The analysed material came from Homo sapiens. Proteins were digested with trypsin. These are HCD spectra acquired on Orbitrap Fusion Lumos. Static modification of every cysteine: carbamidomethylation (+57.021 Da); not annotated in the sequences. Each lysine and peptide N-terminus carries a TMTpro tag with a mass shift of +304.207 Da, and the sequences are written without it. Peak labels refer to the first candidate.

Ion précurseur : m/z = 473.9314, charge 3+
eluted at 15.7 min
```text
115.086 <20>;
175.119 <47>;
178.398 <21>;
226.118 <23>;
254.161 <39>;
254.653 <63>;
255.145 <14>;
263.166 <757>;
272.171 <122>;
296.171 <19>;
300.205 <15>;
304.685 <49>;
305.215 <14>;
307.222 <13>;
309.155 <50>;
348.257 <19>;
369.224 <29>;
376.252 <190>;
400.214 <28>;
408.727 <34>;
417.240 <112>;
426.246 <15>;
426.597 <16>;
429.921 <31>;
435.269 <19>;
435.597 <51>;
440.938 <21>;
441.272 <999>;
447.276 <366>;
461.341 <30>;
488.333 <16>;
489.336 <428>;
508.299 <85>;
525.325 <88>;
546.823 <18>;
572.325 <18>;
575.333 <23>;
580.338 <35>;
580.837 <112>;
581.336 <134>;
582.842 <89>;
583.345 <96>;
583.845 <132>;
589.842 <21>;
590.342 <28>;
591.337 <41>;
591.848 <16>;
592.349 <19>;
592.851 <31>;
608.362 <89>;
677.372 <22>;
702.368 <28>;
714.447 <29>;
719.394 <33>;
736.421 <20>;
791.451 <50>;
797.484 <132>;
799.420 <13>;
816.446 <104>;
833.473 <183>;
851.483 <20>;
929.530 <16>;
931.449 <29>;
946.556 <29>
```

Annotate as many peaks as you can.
{"y1 +R": 175.119, "y2 +P": 272.171, "y4 +PR": 525.325, "y4^2+": 263.166, "y7 +PQT[Phospho]": 931.449, "b1 +A": 376.252, "b2 +L": 489.336, "b4 +PQ": 714.447, "y2-H2O": 254.161, "y2-NH3": 255.145, "y4-NH3": 508.299, "y4-NH3^2+": 254.653, "y5-H3PO4": 608.362, "y5-H3PO4^2+": 304.685, "y6-H3PO4": 736.421, "y7-H3PO4": 833.473, "y7-H3PO4^2+": 417.240, "y8-H3PO4": 946.556, "b5-H3PO4": 797.484, "a1": 348.257, "a2": 461.341, "p-H3PO4^3+": 441.272, "internal PQ": 226.118, "whole tag": 305.215}

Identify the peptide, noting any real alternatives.
ALPQT[Phospho]PRPR, near certain, 99%